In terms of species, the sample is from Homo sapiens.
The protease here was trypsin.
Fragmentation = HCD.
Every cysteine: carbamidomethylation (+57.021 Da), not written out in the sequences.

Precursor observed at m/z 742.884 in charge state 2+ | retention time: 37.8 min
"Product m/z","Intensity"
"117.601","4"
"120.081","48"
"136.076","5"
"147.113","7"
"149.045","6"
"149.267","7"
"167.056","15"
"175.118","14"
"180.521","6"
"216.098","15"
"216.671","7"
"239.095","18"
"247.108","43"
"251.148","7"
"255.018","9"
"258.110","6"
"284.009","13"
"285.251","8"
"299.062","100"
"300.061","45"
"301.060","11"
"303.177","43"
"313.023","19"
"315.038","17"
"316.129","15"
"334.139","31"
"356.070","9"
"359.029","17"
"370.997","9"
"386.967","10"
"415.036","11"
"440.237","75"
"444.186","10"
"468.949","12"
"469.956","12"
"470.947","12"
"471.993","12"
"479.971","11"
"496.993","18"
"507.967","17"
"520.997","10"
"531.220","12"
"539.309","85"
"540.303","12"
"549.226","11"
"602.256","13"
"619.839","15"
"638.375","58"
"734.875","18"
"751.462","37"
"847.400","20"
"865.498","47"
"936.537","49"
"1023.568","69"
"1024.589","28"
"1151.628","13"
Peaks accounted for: {"y1+": 175.118, "y2+": 303.177, "y3+": 440.237, "y4+": 539.309, "y5+": 638.375, "y6+": 751.462, "y7+": 865.498, "y8+": 936.537, "y9+": 1023.568, "y10+": 1151.628, "y11++": 619.839, "b2+": 247.108, "b3+": 334.139, "b5+": 549.226, "b8+": 847.400, "b3-H2O+": 316.129, "b4-H2O+": 444.186, "b5-H2O+": 531.220, "b6-H2O+": 602.256, "int SQ": 216.098, "Imm-F": 120.081}
Peptide: (ac)-GFSQSANLVVHQR [near certain]
Modifications: acetylation on the N-terminus; Elemental formula: C64H101N21O20; Theoretical neutral mass: 1483.7532 Da; Intensity explained: 58%; Observed mass: 1483.753 Da; Order not shown by the fragments: G1-F2